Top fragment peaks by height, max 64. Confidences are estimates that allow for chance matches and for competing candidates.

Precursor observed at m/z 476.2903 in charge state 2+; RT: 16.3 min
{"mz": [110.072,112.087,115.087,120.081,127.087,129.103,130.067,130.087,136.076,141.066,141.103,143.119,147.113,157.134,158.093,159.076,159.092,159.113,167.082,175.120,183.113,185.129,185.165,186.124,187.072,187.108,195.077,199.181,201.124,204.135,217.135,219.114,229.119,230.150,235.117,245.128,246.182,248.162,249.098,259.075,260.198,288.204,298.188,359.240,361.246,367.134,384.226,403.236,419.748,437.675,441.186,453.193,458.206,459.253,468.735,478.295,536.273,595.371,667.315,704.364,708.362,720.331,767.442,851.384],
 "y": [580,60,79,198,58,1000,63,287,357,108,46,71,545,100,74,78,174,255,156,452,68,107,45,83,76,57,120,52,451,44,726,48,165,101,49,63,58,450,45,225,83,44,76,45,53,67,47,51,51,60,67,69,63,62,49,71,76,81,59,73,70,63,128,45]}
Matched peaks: 175.12 is y1, 288.20 is y2, 359.24 is y3, 595.37 is y5, 298.19 is y5(2+), 767.44 is y7, 384.23 is y7(2+), 419.75 is y8(2+), 185.13 is b2, 158.09 is y1-NH3, 157.13 is a2, 110.07 is H immonium, 112.09 is R-NH3 immonium
Possible sequences:
#1 LAATHVALR (85%)
Mods: none
Formula: C42H74N14O11
Calculated mass: 950.5661 Da
Mass error: -0.1 ppm
Share of listed intensity explained: 20%
Measured neutral mass: 950.566 Da
Order taken from the database: A3-T4, H5-V6

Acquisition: Digestion of the proteins employed trypsin. For these spectra the fragmentation method was HCD.